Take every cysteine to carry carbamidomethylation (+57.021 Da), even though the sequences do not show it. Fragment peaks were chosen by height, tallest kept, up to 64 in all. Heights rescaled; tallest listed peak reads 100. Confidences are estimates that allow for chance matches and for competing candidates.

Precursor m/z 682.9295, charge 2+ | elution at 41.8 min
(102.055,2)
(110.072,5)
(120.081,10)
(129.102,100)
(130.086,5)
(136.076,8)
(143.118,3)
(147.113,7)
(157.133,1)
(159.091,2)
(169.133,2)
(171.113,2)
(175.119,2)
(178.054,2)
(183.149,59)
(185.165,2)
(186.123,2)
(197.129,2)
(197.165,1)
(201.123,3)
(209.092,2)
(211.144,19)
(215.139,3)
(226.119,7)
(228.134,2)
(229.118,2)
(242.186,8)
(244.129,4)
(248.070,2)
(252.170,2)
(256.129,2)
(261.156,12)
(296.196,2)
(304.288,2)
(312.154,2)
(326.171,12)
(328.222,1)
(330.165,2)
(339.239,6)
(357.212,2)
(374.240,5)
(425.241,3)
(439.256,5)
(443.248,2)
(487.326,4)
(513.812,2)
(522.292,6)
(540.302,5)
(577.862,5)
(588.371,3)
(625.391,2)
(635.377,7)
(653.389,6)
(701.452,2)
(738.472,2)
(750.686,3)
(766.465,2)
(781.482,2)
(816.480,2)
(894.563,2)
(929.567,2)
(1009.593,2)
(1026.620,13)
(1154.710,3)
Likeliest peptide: PIKPIDLTLLNK, probability 99%
Mods: none; Calculated mass: 1363.8439 Da; Mass error: +0.4 ppm; Matched intensity: 72%; Bonds covered: 10 of 11; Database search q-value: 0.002; Order not shown by the fragments: P1-I2
Fragment ions:
147.113 → y1
261.156 → y2
374.240 → y3
487.326 → y4
588.371 → y5
701.452 → y6
816.480 → y7
929.567 → y8
1026.620 → y9
513.812 → y9(2+)
1154.710 → y10
577.862 → y10(2+)
211.144 → b2
339.239 → b3
129.102 → y1-H2O
130.086 → y1-NH3
244.129 → y2-NH3
357.212 → y3-NH3
1009.593 → y9-NH3
183.149 → a2
312.154 → internal DLT-H2O
326.171 → internal PID
328.222 → internal LTL
330.165 → internal DLT
439.256 → internal PIDL
443.248 → internal IDLT
540.302 → internal PIDLT
653.389 → internal PIDLTL

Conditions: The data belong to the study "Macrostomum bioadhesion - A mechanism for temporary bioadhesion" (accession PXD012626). The sample was prepared from Macrostomum lignano. Sample conditions: strain: DV1. Proteolysis: trypsin. Instrument: Q Exactive, HCD.